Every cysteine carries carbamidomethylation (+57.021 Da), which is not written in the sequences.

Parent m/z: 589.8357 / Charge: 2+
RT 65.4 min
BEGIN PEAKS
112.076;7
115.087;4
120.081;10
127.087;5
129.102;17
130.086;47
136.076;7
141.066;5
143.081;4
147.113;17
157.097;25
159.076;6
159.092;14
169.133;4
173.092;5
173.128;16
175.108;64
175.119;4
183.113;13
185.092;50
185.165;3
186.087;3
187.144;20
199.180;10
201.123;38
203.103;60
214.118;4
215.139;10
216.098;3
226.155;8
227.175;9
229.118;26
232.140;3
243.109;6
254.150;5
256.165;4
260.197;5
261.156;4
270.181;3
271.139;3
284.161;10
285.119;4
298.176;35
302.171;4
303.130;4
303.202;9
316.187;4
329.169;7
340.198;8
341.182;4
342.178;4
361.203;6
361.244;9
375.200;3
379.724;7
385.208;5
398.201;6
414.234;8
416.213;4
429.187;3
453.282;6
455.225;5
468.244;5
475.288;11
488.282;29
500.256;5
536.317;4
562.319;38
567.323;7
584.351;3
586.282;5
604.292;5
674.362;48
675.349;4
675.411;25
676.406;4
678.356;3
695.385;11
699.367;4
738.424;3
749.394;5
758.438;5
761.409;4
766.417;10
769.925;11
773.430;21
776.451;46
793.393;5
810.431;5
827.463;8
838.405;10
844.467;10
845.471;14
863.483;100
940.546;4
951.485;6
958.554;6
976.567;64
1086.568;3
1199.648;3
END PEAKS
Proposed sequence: TTLSTLSNTLK
How sure: 0.99
Mods: none
Formula: C50H91N13O19
Calculated mass: 1177.6554 Da
Share of listed intensity explained: 58%
Bonds covered: 8 of 10
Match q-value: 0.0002
What each peak is:
  863.48 y8
  175.11 a2
  976.57 y9
  203.10 b2
  185.09 b2-H2O
  130.09 y1-NH3
  776.45 y7
  562.32 y5
  201.12 internal LS
  298.18 b3-H2O
  187.14 internal TL-CO
  129.10 y1-H2O
  147.11 y1
  173.13 internal LS-CO
  845.47 y8-H2O
  183.11 internal LS-H2O
  475.29 y4
  284.16 internal TLS-H2O
  215.14 internal TL
  361.24 y3
  379.72 y7-H2O^2+
  958.55 y9-H2O
  385.21 b4-H2O
  260.20 y2
  758.44 y7-H2O
  303.13 internal SNT
  302.17 internal TLS
  285.12 internal SNT-H2O
  416.21 internal TLSN
  316.19 b3
  216.10 internal NT

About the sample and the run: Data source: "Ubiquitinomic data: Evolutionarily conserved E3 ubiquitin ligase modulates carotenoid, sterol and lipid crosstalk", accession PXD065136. Taxon: Phaffia rhodozyma. The study asks how the E3 ubiquitin ligase PTR1 regulates carotenoid, sterol and lipid metabolism in the astaxanthin-producing yeast Xanthophyllomyces dendrorhous. Ubiquitinated peptides from wild-type strain CBS 6938 cells were compared with those from a PTR1-disrupted mutant. Sample details: strain: CBS 6938; genotype: wild type; material: cells; time: 12 h culture; extract: K-ε-GG ubiquitin remnant peptide enrichment. Proteolysis: trypsin. MS instrument: Q Exactive HF-X | fragmentation: HCD.